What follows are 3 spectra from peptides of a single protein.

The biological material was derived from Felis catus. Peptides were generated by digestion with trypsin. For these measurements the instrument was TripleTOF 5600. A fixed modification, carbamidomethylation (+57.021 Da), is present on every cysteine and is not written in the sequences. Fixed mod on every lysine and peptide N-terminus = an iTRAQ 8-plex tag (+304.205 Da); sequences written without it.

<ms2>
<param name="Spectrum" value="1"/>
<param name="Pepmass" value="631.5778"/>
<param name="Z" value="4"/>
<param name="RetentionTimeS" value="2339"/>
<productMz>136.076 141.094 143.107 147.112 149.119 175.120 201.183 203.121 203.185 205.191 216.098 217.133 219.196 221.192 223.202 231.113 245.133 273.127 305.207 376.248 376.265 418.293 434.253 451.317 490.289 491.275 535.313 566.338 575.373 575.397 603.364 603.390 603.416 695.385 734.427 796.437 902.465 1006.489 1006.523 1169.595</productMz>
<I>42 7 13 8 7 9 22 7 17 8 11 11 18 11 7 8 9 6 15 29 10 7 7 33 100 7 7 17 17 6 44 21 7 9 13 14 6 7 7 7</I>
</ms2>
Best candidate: ANIMSQGYVTNPFTEDK - very strong
Annotated peaks: 136.076: imm Y; 216.098: internal SQ; 245.133: internal IM; 376.248: b(1); 451.317: y(1); 490.289: b(2); 566.338: y(2); 575.373: a(3); 695.385: y(3); 734.427: b(4); 796.437: y(4); 1006.523: b(7); 1169.595: b(8)

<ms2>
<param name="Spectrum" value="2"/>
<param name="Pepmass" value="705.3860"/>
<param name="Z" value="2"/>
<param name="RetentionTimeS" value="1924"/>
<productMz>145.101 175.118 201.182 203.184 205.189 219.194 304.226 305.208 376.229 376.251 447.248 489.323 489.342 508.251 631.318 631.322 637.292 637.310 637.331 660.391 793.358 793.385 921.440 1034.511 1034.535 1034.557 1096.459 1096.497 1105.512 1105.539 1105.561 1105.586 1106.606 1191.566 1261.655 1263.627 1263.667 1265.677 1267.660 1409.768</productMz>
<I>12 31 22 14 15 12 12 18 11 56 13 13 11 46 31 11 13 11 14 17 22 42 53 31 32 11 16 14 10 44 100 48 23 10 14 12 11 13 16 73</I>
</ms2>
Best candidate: AIGNIEGFER - very strong
Annotated peaks: 175.118: y(1); 376.251: b(1); 489.342: b(2); 508.251: y(4); 637.292: y(5); 660.391: b(4); 921.440: y(8); 1034.535: y(9); 1106.606: b(8); 1409.768: prec

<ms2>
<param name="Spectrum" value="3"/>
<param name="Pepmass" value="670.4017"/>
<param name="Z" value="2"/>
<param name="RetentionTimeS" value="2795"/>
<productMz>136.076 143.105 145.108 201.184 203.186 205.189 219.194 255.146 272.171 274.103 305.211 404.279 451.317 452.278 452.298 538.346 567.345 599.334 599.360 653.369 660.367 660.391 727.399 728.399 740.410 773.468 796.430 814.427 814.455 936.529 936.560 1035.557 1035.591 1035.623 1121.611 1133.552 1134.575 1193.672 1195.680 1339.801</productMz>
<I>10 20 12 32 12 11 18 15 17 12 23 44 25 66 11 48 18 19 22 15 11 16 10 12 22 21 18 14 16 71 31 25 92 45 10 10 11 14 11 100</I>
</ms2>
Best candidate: VYLFLQPR - very strong
Annotated peaks: 136.076: imm Y; 255.146: y(2)-NH3; 272.171: y(2); 305.211: cleaved tag; 404.279: b(1); 567.345: b(2); 660.391: y(5); 773.468: y(6); 936.529: y(7); 1339.801: prec

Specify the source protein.
Integrin subunit alpha 2b (ITGA2B, A0ABI7ZM89).

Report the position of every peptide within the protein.
ANIMSQGYVTNPFTEDK (228-244), VYLFLQPR (408-415), AIGNIEGFER (742-751).

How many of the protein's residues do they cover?
35 of 1086 amino acid residues (3%).